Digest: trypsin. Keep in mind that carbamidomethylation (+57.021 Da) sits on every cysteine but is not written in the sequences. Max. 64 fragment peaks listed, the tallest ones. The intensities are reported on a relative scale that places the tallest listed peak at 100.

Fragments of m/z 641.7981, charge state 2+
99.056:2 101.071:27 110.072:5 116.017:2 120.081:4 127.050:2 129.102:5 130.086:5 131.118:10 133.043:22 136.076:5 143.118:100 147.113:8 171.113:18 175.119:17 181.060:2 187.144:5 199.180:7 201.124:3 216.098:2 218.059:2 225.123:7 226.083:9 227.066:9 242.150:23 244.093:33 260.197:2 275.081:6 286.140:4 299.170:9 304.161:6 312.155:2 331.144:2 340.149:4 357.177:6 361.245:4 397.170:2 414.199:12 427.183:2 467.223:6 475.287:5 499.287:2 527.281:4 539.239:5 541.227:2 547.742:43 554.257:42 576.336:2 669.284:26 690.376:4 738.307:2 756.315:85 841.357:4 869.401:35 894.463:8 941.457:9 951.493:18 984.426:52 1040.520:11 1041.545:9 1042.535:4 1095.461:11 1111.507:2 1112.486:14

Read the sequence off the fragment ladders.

The precursor m/z of 641.7981 at charge 2+ translates to a neutral mass of 1281.582 Da.

y series, C-terminal residue first, counted from water plus a proton (19.018):
y1 175.119: +156.101 = R
y2 304.161: +129.042 = E
y3 467.223: +163.062 = Y
y4 554.257: +87.034 = S
y5 669.284: +115.027 = D
y6 756.315: +87.031 = S
y7 869.401: +113.086 = L/I
y8 984.426: +115.025 = D
y9 1112.486: +128.060 = Q
From the final y ion to the whole peptide (MH+): 170.10 = a gap (could be A + V, or G + L/I, in either order)

Beginning at a proton (1.007), read the b ions from the N-terminus:
b2 171.113: +170.106 = a gap (could be A + V, or G + L/I, in either order)
b3 299.170: +128.057 = Q
b4 414.199: +115.029 = D
b5 527.281: +113.082 = L/I

Sequence with mass gaps: <170.106>QDLSDSYER. Read L as L or I.

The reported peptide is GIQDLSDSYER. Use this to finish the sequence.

Gap 170.106 -> GI (170.106)
Whole peptide: calculated 1281.584 Da, measured 1281.582.

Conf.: firm, 99%
Interpreted peaks: 175.12: y1 +R | 304.16: y2 +E | 467.22: y3 +Y | 554.26: y4 +S | 669.28: y5 +D | 756.32: y6 +S | 869.40: y7 +L | 984.43: y8 +D | 1112.49: y9 +Q | 171.11: b2 +GI | 299.17: b3 +Q | 414.20: b4 +D | 527.28: b5 +L | 738.31: y6-H2O | 1095.46: y9-NH3 | 547.74: y9-H2O++ | 397.17: b4-NH3 | 143.12: a2 | 499.29: a5 | 201.12: internal-LS | 216.10: internal-QD-CO | 242.15: internal-IQ | 244.09: internal-QD | 357.18: internal-IQD | 101.07: Q immonium | 136.08: Y immonium
Likely also present: GLCGGFNTNTIK (2+), giving 147.11: y1 | 260.20: y2 | 331.14: b3 | 361.25: y3 | 475.29: y4 | 576.34: y5 | 690.38: y6 | 894.46: y8 | 951.49: y9